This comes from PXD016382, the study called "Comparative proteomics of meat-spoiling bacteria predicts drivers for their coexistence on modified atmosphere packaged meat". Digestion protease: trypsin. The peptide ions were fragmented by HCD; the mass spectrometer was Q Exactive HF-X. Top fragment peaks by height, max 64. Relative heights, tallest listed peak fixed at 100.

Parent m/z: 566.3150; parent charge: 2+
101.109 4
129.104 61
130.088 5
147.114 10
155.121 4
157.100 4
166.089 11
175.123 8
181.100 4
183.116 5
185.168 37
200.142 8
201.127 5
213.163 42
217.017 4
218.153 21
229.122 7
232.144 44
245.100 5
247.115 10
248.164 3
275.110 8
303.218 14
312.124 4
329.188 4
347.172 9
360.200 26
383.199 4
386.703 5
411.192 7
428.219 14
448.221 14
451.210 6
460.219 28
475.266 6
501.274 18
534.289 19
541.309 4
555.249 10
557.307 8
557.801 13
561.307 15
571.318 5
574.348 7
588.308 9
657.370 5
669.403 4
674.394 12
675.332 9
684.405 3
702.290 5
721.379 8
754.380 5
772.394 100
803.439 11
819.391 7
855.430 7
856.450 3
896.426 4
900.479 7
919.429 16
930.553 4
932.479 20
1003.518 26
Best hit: KAEELITN(+0.98)GR
Confidence in the match: firm, 99%
Modifications: deamidation on N8
Formula: C47H82N14O18
Precursor mass error: +19.7 ppm
Cleavages seen: 9 of 9
Source protein: Pseudouridine synthase (rluB, A0A1D2LJ05)
Residues: 18-27
Measured neutral mass: 1130.615 Da
Stretches of unproven order: none
Peak labels: 101.109 is a1; 175.123 is y1; 183.116 is b2-NH3; 200.142 is b2; 232.144 is y2; 329.188 is b3; 347.172 is y3; 448.221 is y4; 557.307 is precursor-H2O++; 557.801 is precursor-NH3++; 561.307 is y5; 571.318 is b5; 657.370 is y6-NH3; 674.394 is y6; 684.405 is b6; 803.439 is y7; 900.479 is b8; 932.479 is y8; 1003.518 is y9